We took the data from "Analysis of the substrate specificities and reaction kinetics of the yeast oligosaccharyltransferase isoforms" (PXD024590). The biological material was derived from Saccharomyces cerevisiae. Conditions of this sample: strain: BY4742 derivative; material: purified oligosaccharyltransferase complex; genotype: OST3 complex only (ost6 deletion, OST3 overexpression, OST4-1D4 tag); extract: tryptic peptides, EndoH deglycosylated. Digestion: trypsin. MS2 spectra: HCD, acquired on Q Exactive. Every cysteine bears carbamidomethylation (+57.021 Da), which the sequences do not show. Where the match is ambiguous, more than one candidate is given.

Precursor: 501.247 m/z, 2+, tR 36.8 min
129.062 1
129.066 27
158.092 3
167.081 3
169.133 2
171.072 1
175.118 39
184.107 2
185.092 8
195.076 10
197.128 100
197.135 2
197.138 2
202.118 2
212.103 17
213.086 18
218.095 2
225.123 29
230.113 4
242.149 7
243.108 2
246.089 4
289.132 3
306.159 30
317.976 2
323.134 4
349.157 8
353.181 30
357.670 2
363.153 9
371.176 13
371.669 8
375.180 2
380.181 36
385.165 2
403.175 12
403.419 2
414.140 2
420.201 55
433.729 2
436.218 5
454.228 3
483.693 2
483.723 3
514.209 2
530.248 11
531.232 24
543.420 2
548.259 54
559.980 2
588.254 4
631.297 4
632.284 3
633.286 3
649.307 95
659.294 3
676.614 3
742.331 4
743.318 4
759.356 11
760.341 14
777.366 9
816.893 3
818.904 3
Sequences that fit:
1. (-17.03)-QIQTQNMR [99%]
Explained intensity: 78%
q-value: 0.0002
Source protein: Dolichyl-diphosphooligosaccharide--protein glycosyltransferase subunit 1 (OST1, P41543)
Protein positions: 276-283
Neutral mass: 1000.479 Da
Stretches of unproven order: Q1-I2
Fragment ions: a_2 at 197.128; y_5 at 649.307; y_3 at 420.201; y_4 at 548.259; y_1 at 175.118; y_6-H2O^2 at 380.181; b_3 at 353.181; y_2 at 306.159; b_2 at 225.123; y_4-NH3 at 531.232; int(QT-H2O) at 212.103; y_6-NH3 at 760.341; y_3-NH3 at 403.175; y_4-H2O at 530.248; y_6-H2O at 759.356; y_6 at 777.366; int(IQ) at 242.149; b_4-H2O at 436.218; int(QT) at 230.113; int(NM) at 246.089; y_5-H2O at 631.297; y_1-NH3 at 158.092; b_4 at 454.228; y_2-NH3 at 289.132; y_5-NH3 at 632.284; int(NM-CO) at 218.095; int(QT-CO) at 202.118; int(QN) at 243.108